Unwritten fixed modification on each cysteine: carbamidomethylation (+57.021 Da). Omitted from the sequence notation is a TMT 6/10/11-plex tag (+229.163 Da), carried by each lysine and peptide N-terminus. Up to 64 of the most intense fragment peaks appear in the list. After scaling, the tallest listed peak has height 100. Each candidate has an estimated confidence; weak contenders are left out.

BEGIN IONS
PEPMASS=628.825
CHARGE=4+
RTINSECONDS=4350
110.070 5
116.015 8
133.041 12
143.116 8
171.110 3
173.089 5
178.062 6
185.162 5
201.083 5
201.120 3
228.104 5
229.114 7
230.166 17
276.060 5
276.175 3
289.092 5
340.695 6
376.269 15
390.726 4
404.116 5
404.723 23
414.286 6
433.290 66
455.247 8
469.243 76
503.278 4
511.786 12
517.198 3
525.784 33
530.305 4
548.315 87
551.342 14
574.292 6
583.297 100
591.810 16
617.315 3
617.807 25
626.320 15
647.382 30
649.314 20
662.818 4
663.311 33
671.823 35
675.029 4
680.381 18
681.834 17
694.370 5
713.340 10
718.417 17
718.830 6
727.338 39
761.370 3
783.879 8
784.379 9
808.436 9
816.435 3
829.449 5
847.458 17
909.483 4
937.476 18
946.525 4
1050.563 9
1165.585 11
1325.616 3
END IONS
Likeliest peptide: ALHEQEIDCQLVEAVDGK, secure, 99%
PTMs: only the fixed ones | Molecular formula: C102[13C]8H180N26[15N]2O36S | Monoisotopic mass: 2511.3045 Da | Matched intensity: 78% | Protein match: Procollagen galactosyltransferase 1 (Colgalt1, Q8K297) | Protein positions: 356-373 | Observed mass: 2511.271 Da | Order not fixed by the main ion series: A1-L2
Interpreted peaks: {"110.070": "immonium H", "133.041": "immonium C(cam)", "143.116": "int AV-CO", "171.110": "int AV", "173.089": "int EA-CO", "201.083": "int EA", "201.120": "int ID-CO", "229.114": "int ID", "230.166": "cleaved tag", "276.060": "int DC", "276.175": "b3^2", "289.092": "int CQ", "340.695": "b4^2", "376.269": "y1", "404.116": "int DCQ", "404.723": "b5^2", "414.286": "b2", "433.290": "y2", "469.243": "b6^2", "517.198": "int IDCQ", "525.784": "b7^2", "530.305": "y3-H2O", "548.315": "y3", "551.342": "b3", "574.292": "b8-H2O^2", "583.297": "b8^2", "647.382": "y4", "663.311": "b9^2", "680.381": "b4", "718.417": "y5", "718.830": "b10-NH3^2", "727.338": "b10^2", "783.879": "b11^2", "784.379": "b11^2+i", "808.436": "b5", "829.449": "y6-H2O", "847.458": "y6", "909.483": "a6", "937.476": "b6", "946.525": "y7", "1050.563": "b7", "1165.585": "b8", "1325.616": "b9"}

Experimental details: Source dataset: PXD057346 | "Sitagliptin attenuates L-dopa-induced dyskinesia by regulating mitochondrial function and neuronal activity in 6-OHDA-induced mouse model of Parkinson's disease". The origin of the sample is Mus musculus. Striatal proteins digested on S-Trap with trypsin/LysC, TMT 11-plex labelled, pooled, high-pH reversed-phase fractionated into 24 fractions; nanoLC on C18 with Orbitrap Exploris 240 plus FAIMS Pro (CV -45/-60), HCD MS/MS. Experimental condition: run type: fraction series; material: striatum; mixed conditions: vehicle + L-dopa and sitagliptin + L-dopa; fraction: fraction 05. Digestion of the proteins employed trypsin. MS/MS on Orbitrap Exploris 240, fragmentation by HCD.